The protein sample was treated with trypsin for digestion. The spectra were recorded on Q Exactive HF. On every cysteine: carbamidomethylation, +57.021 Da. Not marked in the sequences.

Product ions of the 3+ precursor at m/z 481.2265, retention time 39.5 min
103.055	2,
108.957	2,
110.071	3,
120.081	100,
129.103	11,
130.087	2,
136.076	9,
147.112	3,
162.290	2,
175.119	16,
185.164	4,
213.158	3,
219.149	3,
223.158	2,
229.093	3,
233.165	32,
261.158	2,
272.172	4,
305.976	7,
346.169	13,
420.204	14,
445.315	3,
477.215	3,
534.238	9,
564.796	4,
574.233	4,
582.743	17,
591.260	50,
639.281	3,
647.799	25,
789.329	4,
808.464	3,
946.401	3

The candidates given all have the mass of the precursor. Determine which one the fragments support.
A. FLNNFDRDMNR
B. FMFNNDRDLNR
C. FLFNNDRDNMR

Choose A, FLNNFDRDMNR. The number of matched b and y ions is 8 for A, 2 for B and 6 for C.

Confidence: very strong
Peak annotations:
175.119: y1
420.204: y3
346.169: y5^2
477.215: y7^2
534.238: y8^2
591.260: y9^2
647.799: y10^2
261.158: b2
789.329: y6-NH3
582.743: y9-NH3^2
639.281: y10-NH3^2
233.165: a2
229.093: internal NN
120.081: immonium F